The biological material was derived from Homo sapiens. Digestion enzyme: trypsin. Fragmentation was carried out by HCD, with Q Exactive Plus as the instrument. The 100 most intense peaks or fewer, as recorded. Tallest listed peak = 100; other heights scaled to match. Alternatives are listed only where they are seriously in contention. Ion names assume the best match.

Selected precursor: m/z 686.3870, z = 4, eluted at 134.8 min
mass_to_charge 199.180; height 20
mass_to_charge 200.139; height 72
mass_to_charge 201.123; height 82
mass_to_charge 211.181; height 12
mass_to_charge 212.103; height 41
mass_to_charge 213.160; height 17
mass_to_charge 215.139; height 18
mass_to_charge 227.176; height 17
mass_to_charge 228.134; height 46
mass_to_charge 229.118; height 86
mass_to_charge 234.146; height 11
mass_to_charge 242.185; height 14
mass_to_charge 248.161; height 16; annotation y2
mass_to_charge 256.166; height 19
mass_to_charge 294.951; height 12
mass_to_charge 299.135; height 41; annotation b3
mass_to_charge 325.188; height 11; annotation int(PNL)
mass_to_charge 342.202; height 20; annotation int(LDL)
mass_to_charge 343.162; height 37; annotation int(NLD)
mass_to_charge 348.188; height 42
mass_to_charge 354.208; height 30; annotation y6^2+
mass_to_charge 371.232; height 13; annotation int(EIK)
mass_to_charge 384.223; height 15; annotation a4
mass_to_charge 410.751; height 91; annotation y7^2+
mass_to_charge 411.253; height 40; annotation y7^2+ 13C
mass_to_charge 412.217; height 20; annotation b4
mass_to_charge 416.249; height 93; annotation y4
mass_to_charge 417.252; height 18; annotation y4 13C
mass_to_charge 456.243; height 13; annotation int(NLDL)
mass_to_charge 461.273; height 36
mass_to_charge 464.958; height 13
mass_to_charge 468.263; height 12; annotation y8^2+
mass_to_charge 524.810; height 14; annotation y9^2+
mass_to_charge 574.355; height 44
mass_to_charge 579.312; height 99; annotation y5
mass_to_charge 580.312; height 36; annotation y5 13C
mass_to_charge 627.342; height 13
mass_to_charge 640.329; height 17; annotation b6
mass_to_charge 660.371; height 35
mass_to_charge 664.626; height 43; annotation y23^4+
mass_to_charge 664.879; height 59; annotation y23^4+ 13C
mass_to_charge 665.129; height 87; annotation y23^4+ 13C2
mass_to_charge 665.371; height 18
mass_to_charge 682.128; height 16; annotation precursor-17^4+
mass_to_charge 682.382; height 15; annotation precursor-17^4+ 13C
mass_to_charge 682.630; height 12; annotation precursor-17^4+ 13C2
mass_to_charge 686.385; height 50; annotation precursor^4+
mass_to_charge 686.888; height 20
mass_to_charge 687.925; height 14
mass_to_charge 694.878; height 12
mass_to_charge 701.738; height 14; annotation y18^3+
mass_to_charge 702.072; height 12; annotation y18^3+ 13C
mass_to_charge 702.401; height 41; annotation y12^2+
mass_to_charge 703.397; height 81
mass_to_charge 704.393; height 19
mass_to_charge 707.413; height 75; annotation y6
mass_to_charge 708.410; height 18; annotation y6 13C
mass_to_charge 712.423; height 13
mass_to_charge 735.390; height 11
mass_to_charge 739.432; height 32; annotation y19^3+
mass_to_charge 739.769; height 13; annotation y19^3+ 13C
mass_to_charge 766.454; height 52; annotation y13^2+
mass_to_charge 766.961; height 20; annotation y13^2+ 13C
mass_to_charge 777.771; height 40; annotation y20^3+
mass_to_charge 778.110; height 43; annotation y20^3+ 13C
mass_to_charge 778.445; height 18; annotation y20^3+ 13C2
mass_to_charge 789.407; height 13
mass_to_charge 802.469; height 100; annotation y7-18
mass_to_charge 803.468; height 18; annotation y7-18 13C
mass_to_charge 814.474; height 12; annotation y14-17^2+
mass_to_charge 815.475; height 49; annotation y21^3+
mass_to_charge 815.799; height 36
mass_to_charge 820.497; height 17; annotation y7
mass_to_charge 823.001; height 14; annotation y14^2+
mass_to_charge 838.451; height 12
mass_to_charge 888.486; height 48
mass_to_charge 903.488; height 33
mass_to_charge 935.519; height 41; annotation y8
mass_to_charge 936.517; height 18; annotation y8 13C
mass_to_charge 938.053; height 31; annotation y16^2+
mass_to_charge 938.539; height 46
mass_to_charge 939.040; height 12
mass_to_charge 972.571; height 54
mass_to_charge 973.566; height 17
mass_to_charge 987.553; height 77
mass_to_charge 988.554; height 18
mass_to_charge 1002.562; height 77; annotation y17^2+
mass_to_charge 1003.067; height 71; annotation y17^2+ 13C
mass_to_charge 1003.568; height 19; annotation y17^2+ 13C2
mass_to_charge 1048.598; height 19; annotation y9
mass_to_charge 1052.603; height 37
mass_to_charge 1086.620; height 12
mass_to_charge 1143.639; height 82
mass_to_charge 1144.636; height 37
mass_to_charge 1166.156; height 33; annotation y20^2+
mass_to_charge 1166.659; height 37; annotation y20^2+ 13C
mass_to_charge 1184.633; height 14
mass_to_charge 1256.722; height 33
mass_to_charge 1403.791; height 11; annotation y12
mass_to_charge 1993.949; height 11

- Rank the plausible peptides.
  SPNLDLVETEIKELILDIKYPATK (confidence 99%)